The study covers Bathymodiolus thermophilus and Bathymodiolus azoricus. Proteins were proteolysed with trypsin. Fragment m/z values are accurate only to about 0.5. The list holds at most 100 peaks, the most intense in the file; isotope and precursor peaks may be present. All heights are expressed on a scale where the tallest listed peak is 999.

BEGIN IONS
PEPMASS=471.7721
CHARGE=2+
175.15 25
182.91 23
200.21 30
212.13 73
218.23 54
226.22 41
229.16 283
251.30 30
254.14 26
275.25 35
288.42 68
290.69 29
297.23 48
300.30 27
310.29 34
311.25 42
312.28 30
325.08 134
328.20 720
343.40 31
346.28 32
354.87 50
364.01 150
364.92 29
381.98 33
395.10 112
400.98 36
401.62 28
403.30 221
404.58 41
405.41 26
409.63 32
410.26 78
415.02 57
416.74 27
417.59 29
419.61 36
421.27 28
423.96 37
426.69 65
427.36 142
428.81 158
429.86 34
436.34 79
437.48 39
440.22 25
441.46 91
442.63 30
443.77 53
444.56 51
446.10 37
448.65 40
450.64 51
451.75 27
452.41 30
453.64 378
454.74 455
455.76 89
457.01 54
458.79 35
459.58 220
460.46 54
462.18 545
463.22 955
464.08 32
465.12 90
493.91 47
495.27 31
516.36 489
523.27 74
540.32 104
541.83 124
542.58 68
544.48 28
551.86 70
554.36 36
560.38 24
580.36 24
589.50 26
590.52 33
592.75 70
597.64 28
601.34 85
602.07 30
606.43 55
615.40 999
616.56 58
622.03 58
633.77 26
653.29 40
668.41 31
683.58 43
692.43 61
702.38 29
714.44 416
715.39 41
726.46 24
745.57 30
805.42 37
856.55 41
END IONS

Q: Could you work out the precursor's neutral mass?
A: 941.530 Da, from (m/z − 1.00728) × 2.

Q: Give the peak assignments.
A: y2 +AK at 218.23; y3 +G at 275.25; y4 +A at 346.28; y5 +G at 403.30; y6 +I at 516.36; y7 +V at 615.40; y8 +V at 714.44; b2 +NN at 229.16; b3 +V at 328.20; b4 +V at 427.36; b5 +I at 540.32; b7 +GA at 668.41; y2-H2O at 200.21; b2-NH3 at 212.13; b3-H2O at 310.29; b3-NH3 at 311.25; b4-NH3 at 410.26; b6-NH3 at 580.36; a3 at 300.30; p-H2O²⁺ at 463.22; y7 iso1 at 616.56; y8 iso1 at 715.39

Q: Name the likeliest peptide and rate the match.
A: NNVVIGAGAK
Assignment confidence: 99%

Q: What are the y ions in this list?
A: y2, y3, y4, y5, y6, y7 and y8.

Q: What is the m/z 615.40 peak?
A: The peak at m/z 615.40 comes from y7, that is, the last 7 residues (VIGAGAK), charge 1+.